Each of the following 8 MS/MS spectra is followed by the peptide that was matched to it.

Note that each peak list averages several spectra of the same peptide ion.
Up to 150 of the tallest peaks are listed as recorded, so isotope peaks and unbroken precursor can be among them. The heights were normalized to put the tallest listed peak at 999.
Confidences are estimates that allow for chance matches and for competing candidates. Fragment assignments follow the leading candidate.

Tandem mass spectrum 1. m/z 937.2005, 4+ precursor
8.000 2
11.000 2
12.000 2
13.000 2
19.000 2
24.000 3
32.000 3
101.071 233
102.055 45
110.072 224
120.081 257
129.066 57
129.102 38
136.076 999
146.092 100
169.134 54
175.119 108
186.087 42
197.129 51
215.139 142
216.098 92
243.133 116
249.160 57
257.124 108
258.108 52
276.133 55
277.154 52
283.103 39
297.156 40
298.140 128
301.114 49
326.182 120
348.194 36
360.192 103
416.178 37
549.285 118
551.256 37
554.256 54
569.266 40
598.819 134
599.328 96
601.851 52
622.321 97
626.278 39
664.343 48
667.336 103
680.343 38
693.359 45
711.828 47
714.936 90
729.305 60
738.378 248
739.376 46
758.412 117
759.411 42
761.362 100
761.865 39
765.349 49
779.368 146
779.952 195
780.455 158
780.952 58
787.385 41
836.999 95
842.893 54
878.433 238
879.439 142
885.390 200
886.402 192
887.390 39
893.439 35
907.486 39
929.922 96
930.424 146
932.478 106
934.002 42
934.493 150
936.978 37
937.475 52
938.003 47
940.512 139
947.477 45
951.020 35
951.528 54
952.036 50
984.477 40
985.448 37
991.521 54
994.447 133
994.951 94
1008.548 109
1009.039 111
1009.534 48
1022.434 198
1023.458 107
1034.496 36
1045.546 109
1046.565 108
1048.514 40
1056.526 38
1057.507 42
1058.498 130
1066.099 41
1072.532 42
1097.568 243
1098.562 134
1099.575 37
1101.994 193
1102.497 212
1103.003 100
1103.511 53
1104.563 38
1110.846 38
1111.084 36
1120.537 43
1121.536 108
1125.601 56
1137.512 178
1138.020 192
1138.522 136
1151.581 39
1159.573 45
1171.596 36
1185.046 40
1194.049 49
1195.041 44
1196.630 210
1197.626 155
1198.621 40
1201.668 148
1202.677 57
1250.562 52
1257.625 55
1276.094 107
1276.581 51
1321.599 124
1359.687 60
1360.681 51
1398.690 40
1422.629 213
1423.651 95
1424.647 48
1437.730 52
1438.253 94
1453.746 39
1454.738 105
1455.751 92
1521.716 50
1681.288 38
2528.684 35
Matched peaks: 326.182 = y3, 569.266 = y6, 729.305 = y7, 885.390 = y9, 1022.434 = y10, 1121.536 = y11, 1250.562 = y12, 1321.599 = y13, 1422.629 = y14, 711.828 = y14++, 1521.716 = y15, 761.362 = y15++, 842.893 = y16++, 929.922 = y18++, 994.447 = y19++, 1101.994 = y21++, 1137.512 = y22++, 1194.049 = y23++, 129.066 = b2, 257.124 = b3, 554.256 = b6, 667.336 = b7, 738.378 = b8, 934.493 = b10, 1097.568 = b11, 1196.630 = b12, 1359.687 = b13, 551.256 = y6-H2O, 276.133 = y6-H2O++, 985.448 = y19-H2O++, 1185.046 = y23-H2O++, 101.071 = a2, 169.134 = int PV-CO, 186.087 = int GQ, 197.129 = int PV, 215.139 = int EL-CO, 216.098 = int SQ, 243.133 = int EL, 249.160 = int YL-CO, 258.108 = int QE, 277.154 = int YL, 297.156 = int QPA, 298.140 = int PAE, 348.194 = int YLA, 360.192 = int PVY, 416.178 = int ASQE, 622.321 = int PVYVY, 102.055 = E immonium, 110.072 = H immonium, 136.076 = Y immonium, 739.376 = b8 isotope, 761.865 = y15++ isotope, 886.402 = y9 isotope, 930.424 = y18++ isotope, 994.951 = y19++ isotope, 1098.562 = b11 isotope, 1099.575 = b11 2nd isotope, 1102.497 = y21++ isotope, 1103.003 = y21++ 2nd isotope, 1103.511 = y21++ 3rd isotope, 1138.020 = y22++ isotope, 1138.522 = y22++ 2nd isotope, 1197.626 = b12 isotope, 1198.621 = b12 2nd isotope, 1360.681 = b13 isotope, 1423.651 = y14 isotope, 1424.647 = y14 2nd isotope
Suggested sequence: AGQPAELAPVYVYLASQESSYVTAEVHGVC(cam)GGEHLG (prob. 99%)
Formula: C165H249N43O55S

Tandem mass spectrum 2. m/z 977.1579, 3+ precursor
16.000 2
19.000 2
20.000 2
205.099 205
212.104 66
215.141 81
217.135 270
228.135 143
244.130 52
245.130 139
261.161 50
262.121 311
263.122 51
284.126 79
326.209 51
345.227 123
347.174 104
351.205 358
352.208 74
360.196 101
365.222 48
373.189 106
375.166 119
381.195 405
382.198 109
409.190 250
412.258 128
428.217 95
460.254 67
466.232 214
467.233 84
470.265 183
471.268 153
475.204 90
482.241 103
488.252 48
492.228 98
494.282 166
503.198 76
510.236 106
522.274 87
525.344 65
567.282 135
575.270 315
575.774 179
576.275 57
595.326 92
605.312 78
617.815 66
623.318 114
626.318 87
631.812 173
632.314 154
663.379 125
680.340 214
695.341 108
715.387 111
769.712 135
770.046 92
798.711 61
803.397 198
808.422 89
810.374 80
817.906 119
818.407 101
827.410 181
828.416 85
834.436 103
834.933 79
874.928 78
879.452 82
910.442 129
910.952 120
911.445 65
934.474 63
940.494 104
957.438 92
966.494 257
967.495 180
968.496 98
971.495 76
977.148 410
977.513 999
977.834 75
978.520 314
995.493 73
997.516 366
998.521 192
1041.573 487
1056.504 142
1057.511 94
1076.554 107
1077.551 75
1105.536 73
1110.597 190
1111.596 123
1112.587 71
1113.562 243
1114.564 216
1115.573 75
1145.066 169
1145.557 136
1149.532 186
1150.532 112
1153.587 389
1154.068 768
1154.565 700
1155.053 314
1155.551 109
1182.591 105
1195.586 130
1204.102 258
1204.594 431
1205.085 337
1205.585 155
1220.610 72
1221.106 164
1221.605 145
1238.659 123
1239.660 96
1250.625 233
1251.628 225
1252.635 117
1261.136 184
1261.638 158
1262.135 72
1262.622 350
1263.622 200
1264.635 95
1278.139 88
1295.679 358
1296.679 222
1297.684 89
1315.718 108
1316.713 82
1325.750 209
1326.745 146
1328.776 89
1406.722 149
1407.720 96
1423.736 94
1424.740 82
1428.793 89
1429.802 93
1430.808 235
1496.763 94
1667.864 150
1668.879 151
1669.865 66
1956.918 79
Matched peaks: 345.227 = y3, 460.254 = y4, 623.318 = y5, 680.340 = y6, 827.410 = y7, 940.494 = y8, 997.516 = y9, 1110.597 = y10, 1238.659 = y12, 1295.679 = y13, 1423.736 = y14, 1667.864 = y16, 834.436 = y16++, 1149.532 = b10, 575.270 = b10++, 1262.622 = b11, 631.812 = b11++, 817.906 = b14++, 874.928 = b16++, 910.442 = b17++, 995.493 = b19++, 605.312 = y5-H2O, 810.374 = y7-NH3, 1406.722 = y14-NH3, 971.495 = prec-NH3+++, 373.189 = int PFQ, 575.774 = b10++ isotope, 576.275 = b10++ 2nd isotope, 632.314 = b11++ isotope, 818.407 = b14++ isotope, 828.416 = y7 isotope, 834.933 = y16++ isotope, 910.952 = b17++ isotope, 911.445 = b17++ 2nd isotope, 998.521 = y9 isotope, 1111.596 = y10 isotope, 1112.587 = y10 2nd isotope, 1150.532 = b10 isotope, 1239.660 = y12 isotope, 1263.622 = b11 isotope, 1264.635 = b11 2nd isotope, 1296.679 = y13 isotope, 1297.684 = y13 2nd isotope, 1407.720 = y14-NH3 isotope, 1424.740 = y14 isotope, 1668.879 = y16 isotope, 1669.865 = y16 2nd isotope
Suggested sequence: ADIRPTHNEDLPFQGGALGLFGYDLGR (prob. 99%)
Formula: C131H197N37O40

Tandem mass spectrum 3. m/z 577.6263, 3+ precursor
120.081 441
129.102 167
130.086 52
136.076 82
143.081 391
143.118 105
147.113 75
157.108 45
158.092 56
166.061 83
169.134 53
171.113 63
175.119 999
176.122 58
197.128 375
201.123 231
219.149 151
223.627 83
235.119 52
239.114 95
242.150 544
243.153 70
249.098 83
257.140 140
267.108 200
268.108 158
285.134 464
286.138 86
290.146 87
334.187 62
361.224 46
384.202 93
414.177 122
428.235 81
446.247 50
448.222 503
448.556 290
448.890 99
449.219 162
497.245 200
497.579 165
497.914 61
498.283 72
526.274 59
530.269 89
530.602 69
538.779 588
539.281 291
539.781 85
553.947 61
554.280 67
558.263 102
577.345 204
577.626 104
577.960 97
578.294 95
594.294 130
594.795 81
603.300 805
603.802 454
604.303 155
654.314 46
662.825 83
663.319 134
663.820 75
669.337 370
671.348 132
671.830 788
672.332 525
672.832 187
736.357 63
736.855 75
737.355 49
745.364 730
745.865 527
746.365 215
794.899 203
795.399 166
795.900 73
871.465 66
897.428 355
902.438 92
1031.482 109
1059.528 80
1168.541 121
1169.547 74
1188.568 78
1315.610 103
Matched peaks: 175.119 = y1, 290.146 = y2, 446.247 = y3, 223.627 = y3++, 538.779 = y9++, 603.300 = y10++, 671.830 = y11++, 745.364 = y12++, 497.245 = y12+++, 794.899 = y13++, 553.947 = y14+++, 143.081 = b2, 242.150 = b3, 526.274 = b5, 157.108 = y1-H2O, 158.092 = y1-NH3, 428.235 = y3-H2O, 558.263 = y4-NH3, 671.348 = y5-NH3, 871.465 = y7-NH3, 1059.528 = y9-NH3, 530.269 = y9-NH3++, 1188.568 = y10-NH3, 594.294 = y10-H2O++, 662.825 = y11-H2O++, 663.319 = y11-NH3++, 736.357 = y12-H2O++, 736.855 = y12-NH3++, 498.283 = a5, 577.626 = prec+++, 143.118 = int AV-CO, 171.113 = int AV, 201.123 = int SI, 239.114 = int HE-CO, 249.098 = int HE-H2O, 257.140 = int FH-CO, 267.108 = int HE, 285.134 = int FH, 384.202 = int VFH, 414.177 = int FHE, 120.081 = F immonium, 176.122 = y1 isotope, 243.153 = b3 isotope, 286.138 = int FH isotope, 497.579 = y12+++ isotope, 497.914 = y12+++ 2nd isotope, 539.281 = y9++ isotope, 539.781 = y9++ 2nd isotope, 554.280 = y14+++ isotope, 577.960 = prec+++ isotope, 578.294 = prec+++ 2nd isotope, 594.795 = y10-H2O++ isotope, 603.802 = y10++ isotope, 604.303 = y10++ 2nd isotope, 663.820 = y11-NH3++ isotope, 672.332 = y11++ isotope, 672.832 = y11++ 2nd isotope, 737.355 = y12-NH3++ isotope, 745.865 = y12++ isotope, 746.365 = y12++ 2nd isotope, 795.399 = y13++ isotope, 795.900 = y13++ 2nd isotope
Suggested sequence: AAVFHEGMSIIERDR (prob. 99%)
Formula: C74H119N23O23S

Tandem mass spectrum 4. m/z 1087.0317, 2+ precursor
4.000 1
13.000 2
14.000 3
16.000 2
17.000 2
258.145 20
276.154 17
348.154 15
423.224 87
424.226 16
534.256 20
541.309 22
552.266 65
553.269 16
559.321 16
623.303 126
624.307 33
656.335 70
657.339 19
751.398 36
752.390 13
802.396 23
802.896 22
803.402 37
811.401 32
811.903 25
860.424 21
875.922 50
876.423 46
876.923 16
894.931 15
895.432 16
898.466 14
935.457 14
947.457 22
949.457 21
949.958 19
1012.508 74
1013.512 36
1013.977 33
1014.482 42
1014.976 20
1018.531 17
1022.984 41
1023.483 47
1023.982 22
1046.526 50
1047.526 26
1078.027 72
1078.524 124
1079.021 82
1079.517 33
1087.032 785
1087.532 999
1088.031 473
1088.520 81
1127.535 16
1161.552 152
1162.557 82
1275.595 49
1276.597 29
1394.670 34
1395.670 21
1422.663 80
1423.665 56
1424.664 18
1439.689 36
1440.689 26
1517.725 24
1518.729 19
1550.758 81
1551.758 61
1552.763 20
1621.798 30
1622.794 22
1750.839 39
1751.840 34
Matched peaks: 276.154 = y2, 423.224 = y3, 552.266 = y4, 623.303 = y5, 751.398 = y6, 898.466 = y7, 1012.508 = y8, 1127.535 = y9, 1517.725 = y13, 894.931 = y15++, 541.309 = b5, 656.335 = b6, 803.402 = b7, 860.424 = b8, 947.457 = b9, 1046.526 = b10, 1161.552 = b11, 1275.595 = b12, 1422.663 = b13, 1550.758 = b14, 1621.798 = b15, 811.401 = b15++, 1750.839 = b16, 875.922 = b16++, 949.457 = b17++, 1013.977 = b18++, 258.145 = y2-H2O, 534.256 = y4-H2O, 802.396 = b15-H2O++, 1018.531 = a10, 1394.670 = a13, 1078.027 = prec-H2O++, 1078.524 = prec-NH3++, 1087.032 = prec++, 348.154 = int AEF, 424.226 = y3 isotope, 553.269 = y4 isotope, 624.307 = y5 isotope, 657.339 = b6 isotope, 752.390 = y6 isotope, 802.896 = b15-H2O++ isotope, 811.903 = b15++ isotope, 876.423 = b16++ isotope, 876.923 = b16++ 2nd isotope, 895.432 = y15++ isotope, 949.958 = b17++ isotope, 1013.512 = y8 isotope, 1014.482 = b18++ isotope, 1014.976 = b18++ 2nd isotope, 1047.526 = b10 isotope, 1079.021 = prec-NH3++ isotope, 1079.517 = prec-NH3++ 2nd isotope, 1087.532 = prec++ isotope, 1088.031 = prec++ 2nd isotope, 1088.520 = prec++ 3rd isotope, 1162.557 = b11 isotope, 1276.597 = b12 isotope, 1395.670 = a13 isotope, 1423.665 = b13 isotope, 1424.664 = b13 2nd isotope, 1518.729 = y13 isotope, 1551.758 = b14 isotope, 1552.763 = b14 2nd isotope, 1622.794 = b15 isotope, 1751.840 = b16 isotope
Suggested sequence: AAIERDFGSVDNFKAEFEK (prob. 99%)
Formula: C97H145N25O32

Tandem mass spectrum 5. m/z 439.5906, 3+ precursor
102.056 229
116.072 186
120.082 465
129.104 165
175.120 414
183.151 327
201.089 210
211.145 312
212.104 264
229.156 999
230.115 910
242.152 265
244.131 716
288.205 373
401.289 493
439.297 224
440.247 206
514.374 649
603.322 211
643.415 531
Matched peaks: 175.120 = y1, 288.205 = y2, 401.289 = y3, 514.374 = y4, 643.415 = y5, 242.152 = b3, 603.322 = b6, 201.089 = int AE, 102.056 = E immonium, 120.082 = F immonium
Suggested sequence: AGLVDFAELLLR (prob. 99%)
Formula: C61H101N15O17

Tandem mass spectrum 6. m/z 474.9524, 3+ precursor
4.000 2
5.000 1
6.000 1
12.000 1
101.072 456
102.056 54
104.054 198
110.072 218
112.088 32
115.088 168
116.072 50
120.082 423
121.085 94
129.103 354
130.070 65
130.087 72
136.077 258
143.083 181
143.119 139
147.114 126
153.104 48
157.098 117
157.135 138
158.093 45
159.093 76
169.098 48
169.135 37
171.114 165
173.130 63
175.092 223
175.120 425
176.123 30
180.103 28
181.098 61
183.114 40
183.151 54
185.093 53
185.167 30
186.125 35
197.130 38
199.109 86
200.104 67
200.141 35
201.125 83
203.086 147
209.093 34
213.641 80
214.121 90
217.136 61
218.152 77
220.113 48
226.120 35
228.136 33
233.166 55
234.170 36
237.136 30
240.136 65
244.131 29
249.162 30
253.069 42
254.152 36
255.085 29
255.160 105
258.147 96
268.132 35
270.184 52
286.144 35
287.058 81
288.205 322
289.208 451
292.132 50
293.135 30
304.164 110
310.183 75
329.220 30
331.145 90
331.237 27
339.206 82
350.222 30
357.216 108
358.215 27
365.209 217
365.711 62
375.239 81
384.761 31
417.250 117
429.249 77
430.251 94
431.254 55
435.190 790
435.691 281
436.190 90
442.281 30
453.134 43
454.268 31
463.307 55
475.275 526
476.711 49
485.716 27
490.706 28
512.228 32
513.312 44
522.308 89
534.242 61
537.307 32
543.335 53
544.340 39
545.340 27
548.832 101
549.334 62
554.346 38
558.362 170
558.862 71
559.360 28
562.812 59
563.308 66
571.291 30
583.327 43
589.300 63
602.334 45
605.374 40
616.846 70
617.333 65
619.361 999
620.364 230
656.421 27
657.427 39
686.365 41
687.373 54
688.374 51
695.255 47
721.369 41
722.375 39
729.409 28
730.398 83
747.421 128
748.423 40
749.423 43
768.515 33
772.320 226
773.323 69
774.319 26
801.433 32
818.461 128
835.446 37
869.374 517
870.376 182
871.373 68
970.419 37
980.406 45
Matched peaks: 147.114 = y1, 218.152 = y2, 331.237 = y3, 768.515 = y7, 384.761 = y7++, 513.312 = y10++, 548.832 = y11++, 605.374 = y12++, 143.083 = b2, 214.121 = b3, 129.103 = y1-H2O, 130.087 = y1-NH3, 200.141 = y2-H2O, 201.125 = y2-NH3, 522.308 = b7-H2O, 115.088 = a2, 186.125 = a3, 112.088 = R-NH3 immonium, 549.334 = y11++ isotope
Suggested sequence: AAALAAADARIPLAK (prob. 90%)
Formula: C63H111N19O18

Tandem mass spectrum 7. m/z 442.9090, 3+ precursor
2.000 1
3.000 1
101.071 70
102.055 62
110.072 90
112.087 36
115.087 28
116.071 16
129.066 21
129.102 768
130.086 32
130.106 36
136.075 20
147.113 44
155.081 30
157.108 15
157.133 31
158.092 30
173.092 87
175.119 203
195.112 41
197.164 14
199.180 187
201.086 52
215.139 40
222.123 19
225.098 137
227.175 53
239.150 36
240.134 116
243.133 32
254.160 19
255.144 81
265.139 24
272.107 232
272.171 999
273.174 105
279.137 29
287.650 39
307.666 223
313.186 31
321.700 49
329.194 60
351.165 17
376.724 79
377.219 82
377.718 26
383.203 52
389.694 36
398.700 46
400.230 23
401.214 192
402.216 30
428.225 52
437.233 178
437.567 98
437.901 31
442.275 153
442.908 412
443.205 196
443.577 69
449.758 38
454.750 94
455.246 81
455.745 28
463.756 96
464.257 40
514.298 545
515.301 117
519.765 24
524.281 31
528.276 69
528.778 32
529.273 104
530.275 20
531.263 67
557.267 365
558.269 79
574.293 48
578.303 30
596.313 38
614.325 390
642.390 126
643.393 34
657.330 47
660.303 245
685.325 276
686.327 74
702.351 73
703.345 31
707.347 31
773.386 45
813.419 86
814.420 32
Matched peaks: 175.119 = y1, 272.171 = y2, 401.214 = y3, 514.298 = y4, 642.390 = y5, 321.700 = y5++, 201.086 = b2, 428.225 = b4, 557.267 = b5, 279.137 = b5++, 685.325 = b6, 813.419 = b7, 463.756 = b8++, 528.276 = b9++, 157.108 = y1-H2O, 158.092 = y1-NH3, 254.160 = y2-H2O, 255.144 = y2-NH3, 383.203 = y3-H2O, 313.186 = y5-NH3++, 376.724 = y6-H2O++, 377.219 = y6-NH3++, 398.700 = b7-NH3++, 454.750 = b8-H2O++, 455.246 = b8-NH3++, 519.765 = b9-NH3++, 173.092 = a2, 329.194 = a3, 400.230 = a4, 529.273 = a5, 657.330 = a6, 437.233 = prec-NH3+++, 442.908 = prec+++, 215.139 = int LE-CO, 243.133 = int LE, 101.071 = Q immonium, 102.055 = E immonium, 112.087 = R-NH3 immonium, 273.174 = y2 isotope, 377.718 = y6-NH3++ isotope, 402.216 = y3 isotope, 437.567 = prec-NH3+++ isotope, 437.901 = prec-NH3+++ 2nd isotope, 455.745 = b8-NH3++ isotope, 464.257 = b8++ isotope, 515.301 = y4 isotope, 528.778 = b9++ isotope, 530.275 = a5 isotope, 558.269 = b5 isotope, 643.393 = y5 isotope, 686.327 = b6 isotope, 814.420 = b7 isotope
Suggested sequence: AERAEQKLEPR (prob. 99%)
Formula: C55H95N19O19

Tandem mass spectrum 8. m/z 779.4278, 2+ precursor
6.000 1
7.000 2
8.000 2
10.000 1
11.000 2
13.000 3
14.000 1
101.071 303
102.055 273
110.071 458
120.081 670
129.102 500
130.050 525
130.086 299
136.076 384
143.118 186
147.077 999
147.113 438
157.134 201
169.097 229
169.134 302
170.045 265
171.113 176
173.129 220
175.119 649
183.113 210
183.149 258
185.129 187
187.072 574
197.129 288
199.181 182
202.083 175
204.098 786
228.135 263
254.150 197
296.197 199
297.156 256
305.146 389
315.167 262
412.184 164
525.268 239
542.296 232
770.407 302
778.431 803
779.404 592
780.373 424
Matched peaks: 147.077 = y1, 204.098 = y2, 305.146 = y3, 228.135 = b3, 315.167 = b4, 542.296 = b6, 770.407 = b8, 130.050 = y1-NH3, 187.072 = y2-NH3, 297.156 = b4-H2O, 412.184 = b5-NH3, 525.268 = b6-NH3, 101.071 = a2, 143.118 = int AV-CO, 171.113 = int AV, 202.083 = int SN
Suggested sequence: AGVSNLLDILSAVTGQ (prob. 90%)
Formula: C67H116N18O24

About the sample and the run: Taxon: Escherichia coli. For these spectra the fragmentation method was HCD.